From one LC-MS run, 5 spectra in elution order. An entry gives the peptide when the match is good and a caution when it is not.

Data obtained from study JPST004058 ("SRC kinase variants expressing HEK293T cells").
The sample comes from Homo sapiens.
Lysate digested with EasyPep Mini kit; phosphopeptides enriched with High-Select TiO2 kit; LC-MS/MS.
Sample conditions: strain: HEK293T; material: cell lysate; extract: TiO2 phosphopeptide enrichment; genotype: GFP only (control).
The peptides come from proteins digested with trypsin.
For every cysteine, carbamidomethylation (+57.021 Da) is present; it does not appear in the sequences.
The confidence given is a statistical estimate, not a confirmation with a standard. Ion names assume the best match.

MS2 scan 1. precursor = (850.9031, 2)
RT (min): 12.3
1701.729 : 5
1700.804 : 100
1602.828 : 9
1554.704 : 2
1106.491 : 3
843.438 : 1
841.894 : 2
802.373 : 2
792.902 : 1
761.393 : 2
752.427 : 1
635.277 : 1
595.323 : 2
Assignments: y10 at 1106.49, b5 at 595.32, b14 at 1554.70, b7-H3PO4 at 761.39, precursor-H2O(2+) at 841.89, precursor at 1700.80
Ranked matches:
  KIDTHPS(ph)PSHSSTVK (confidence 30%)
  KIDTHPSPS(ph)HSSTVK (confidence 10%)
  KIDTHPSPSHSS(ph)TVK (confidence 10%)
  KIDTHPSPSHS(ph)STVK (confidence 10%)
Precursor neutral mass: 1699.792 Da

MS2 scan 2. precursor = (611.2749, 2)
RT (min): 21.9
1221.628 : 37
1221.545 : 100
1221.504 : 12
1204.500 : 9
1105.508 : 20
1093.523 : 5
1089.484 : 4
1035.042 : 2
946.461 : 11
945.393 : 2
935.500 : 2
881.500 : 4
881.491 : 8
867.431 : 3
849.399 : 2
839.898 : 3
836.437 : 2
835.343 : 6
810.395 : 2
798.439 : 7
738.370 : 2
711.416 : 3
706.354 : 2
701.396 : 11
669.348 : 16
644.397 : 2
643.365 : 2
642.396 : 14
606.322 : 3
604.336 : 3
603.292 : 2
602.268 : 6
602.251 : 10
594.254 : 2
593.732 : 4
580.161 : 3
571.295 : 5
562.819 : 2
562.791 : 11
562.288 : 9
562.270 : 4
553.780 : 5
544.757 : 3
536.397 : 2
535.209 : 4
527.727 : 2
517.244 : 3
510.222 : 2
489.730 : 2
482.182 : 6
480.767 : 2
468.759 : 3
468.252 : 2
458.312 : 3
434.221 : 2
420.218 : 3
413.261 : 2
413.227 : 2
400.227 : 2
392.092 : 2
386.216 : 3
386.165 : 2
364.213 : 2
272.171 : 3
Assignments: y4 at 458.31, y6 at 642.40, y8 at 946.46, y9(2+) at 517.24, b5 at 580.16, y7-H3PO4 at 711.42, y9-H3PO4 at 935.50, y9-H3PO4(2+) at 468.25, b5-H3PO4 at 482.18, precursor-H3PO4(2+) at 562.29, precursor-H2O(2+) at 602.27, precursor at 1221.55, precursor-H3PO4(2+)+i at 562.79
Ranked matches:
  GMSHS(ph)PSVALR (confidence 85%)
Explained intensity: 41%; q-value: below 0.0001; Protein: Prospero homeobox protein 1 (PROX1, Q92786); Protein's organism: Homo sapiens; Precursor neutral mass: 1220.535 Da

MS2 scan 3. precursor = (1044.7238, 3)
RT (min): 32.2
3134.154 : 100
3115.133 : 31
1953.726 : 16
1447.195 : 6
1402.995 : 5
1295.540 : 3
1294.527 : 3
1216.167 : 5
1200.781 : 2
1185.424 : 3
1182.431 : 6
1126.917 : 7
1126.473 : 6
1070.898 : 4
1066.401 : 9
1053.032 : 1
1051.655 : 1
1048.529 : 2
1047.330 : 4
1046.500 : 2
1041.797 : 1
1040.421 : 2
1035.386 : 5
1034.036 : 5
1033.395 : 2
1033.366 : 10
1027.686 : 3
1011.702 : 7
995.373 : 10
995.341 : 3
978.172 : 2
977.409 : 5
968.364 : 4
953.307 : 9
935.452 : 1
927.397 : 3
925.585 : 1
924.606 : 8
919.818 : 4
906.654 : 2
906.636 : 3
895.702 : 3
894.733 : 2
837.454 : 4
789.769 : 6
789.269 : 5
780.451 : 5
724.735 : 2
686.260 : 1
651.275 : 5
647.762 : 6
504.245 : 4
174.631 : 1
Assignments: y5 at 651.28, y8 at 995.37, y9 at 1066.40, y11 at 1294.53, y11(2+) at 647.76, b12(2+) at 724.74, b13(2+) at 789.27, b15(2+) at 919.82, b13(2+)+i at 789.77, y11+i at 1295.54
Ranked matches:
  S(ph)QLDDHPESDDEENFIDANDDEDMEK (confidence 40%)
  SQLDDHPES(ph)DDEENFIDANDDEDMEK (confidence 20%)
Precursor neutral mass: 3131.150 Da

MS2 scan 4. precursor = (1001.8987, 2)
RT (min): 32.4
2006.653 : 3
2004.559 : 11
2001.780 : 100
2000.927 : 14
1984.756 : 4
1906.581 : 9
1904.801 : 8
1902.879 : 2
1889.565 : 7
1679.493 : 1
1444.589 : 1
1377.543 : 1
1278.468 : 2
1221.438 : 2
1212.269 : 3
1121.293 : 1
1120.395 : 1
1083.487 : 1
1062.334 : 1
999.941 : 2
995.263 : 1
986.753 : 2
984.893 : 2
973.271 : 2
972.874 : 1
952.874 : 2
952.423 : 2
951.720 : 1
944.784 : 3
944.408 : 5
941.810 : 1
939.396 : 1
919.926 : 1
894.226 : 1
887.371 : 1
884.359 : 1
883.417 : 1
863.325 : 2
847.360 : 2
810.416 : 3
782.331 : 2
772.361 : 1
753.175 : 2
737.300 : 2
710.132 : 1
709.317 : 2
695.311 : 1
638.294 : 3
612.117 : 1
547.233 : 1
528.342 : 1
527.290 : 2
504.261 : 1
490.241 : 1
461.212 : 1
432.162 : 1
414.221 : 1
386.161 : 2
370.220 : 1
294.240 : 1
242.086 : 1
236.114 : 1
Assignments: y6 at 709.32, y9 at 1120.40, y10 at 1221.44, b4 at 461.21, b6 at 695.31, b7 at 782.33, y13-H3PO4 at 1444.59, b9-H3PO4 at 952.42
Ranked matches:
  FPTDYASTS(ph)EDEFGSNR (confidence 65%)
  FPTDYASTSEDEFGS(ph)NR (confidence 20%)
Protein: Centrosomal protein of 170 kDa (CEP170, Q5SW79); Protein's organism: Homo sapiens; Precursor neutral mass: 2001.783 Da

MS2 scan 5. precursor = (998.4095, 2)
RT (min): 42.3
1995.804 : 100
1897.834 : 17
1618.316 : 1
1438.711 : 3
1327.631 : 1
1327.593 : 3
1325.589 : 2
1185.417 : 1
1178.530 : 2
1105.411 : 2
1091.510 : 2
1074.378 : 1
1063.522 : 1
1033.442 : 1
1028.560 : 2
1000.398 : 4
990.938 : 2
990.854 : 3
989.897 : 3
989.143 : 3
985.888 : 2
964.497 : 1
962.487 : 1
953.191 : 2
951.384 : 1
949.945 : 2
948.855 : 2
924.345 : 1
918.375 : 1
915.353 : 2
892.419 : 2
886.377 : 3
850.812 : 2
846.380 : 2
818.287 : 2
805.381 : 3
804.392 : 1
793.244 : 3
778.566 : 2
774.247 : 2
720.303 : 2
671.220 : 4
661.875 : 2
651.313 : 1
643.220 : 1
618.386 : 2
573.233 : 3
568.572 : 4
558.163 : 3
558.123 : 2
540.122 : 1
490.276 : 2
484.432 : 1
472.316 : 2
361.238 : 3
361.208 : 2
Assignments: y3 at 361.21, y6 at 804.39, y9 at 1091.51, y10 at 1178.53, y11 at 1325.59, y12 at 1438.71, y15(2+) at 918.38, b4 at 558.12, b5 at 671.22, b6 at 818.29, b9 at 1105.41, b4-H2O at 540.12, b5-H3PO4 at 573.23, b6-H3PO4 at 720.30, a5 at 643.22, precursor-NH3(2+) at 989.90, precursor at 1995.80
Ranked matches:
  CS(ph)TEIFSEASWEQVDK (confidence 80%)
  CST(ph)EIFSEASWEQVDK (confidence 10%)
Protein: Phosphatidylinositol-3,5-bisphosphate 3-phosphatase MTMR3 (MTMR3, Q13615); Protein's organism: Homo sapiens; Precursor neutral mass: 1994.804 Da